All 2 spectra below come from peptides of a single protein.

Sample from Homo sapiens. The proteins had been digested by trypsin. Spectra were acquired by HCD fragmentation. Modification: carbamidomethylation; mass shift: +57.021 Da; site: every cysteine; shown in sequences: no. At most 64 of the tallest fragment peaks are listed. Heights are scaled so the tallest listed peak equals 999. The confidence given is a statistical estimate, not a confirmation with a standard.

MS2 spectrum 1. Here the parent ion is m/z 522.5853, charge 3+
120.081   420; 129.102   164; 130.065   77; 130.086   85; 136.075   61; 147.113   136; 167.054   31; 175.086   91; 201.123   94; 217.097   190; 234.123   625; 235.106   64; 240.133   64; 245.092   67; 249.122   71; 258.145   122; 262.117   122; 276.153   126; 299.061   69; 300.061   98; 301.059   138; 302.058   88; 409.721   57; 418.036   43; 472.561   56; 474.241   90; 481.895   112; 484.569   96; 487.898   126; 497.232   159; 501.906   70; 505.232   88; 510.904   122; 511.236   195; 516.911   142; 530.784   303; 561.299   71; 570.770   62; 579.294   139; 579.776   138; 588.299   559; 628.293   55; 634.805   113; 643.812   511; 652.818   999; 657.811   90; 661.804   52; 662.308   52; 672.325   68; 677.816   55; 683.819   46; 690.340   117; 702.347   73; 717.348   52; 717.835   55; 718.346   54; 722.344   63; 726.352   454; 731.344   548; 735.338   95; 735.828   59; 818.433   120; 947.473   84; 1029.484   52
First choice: NFEDLEKEREEK - high
Fragment ions: 652.82: y10++, 234.12: a2, 588.30: y9++, 643.81: y10-H2O++, 726.35: y11++, 120.08: Imm-F, 530.78: y8++, 129.10: y1-H2O, 516.91: precursor-NH3+++, 579.29: y9-H2O++, 147.11: y1, 276.15: y2, 262.12: b2, 258.15: y2-H2O, 818.43: y6, 690.34: y5, 484.57: y11+++, 474.24: y7++, 130.09: y1-NH3, 947.47: y7, 561.30: y4, 672.33: y5-H2O, 245.09: b2-NH3, 409.72: y6++, 717.84: y11-NH3++, 717.35: y11-H2O++

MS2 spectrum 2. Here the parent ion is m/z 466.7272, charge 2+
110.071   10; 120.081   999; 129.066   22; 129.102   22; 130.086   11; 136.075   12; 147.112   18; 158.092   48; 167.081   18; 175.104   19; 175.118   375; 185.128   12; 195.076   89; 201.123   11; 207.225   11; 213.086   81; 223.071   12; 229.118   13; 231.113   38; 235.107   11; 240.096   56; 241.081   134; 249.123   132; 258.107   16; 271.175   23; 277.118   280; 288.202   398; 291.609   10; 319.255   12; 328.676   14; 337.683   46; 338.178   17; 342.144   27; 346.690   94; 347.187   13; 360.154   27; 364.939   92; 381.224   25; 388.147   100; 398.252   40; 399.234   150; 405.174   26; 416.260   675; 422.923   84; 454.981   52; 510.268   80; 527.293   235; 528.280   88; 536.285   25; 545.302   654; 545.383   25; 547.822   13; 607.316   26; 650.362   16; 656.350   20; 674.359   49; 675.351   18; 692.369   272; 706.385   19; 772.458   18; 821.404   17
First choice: (pyro)-QEFEQLR - high
Fragment ions: 120.08: Imm-F, 416.26: y3, 545.30: y4, 288.20: y2, 175.12: y1, 277.12: int(EF), 692.37: y5, 527.29: y4-H2O, 399.23: y3-NH3, 241.08: b2, 249.12: int(EF-CO), 388.15: b3, 346.69: y5++, 528.28: y4-NH3, 213.09: a2, 240.10: int(EQ-H2O), 674.36: y5-H2O, 158.09: y1-NH3, 337.68: y5-H2O++, 398.25: y3-H2O, 360.15: a3, 405.17: int(FEQ), 271.18: y2-NH3, 338.18: y5-NH3++, 258.11: int(EQ), 223.07: b2-H2O

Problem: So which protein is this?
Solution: Nexilin (NEXN, Q0ZGT2).

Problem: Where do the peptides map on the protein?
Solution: NFEDLEKEREEK (188-199), QEFEQLR (406-412).

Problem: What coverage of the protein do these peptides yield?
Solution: 19 out of 675 residues (3%).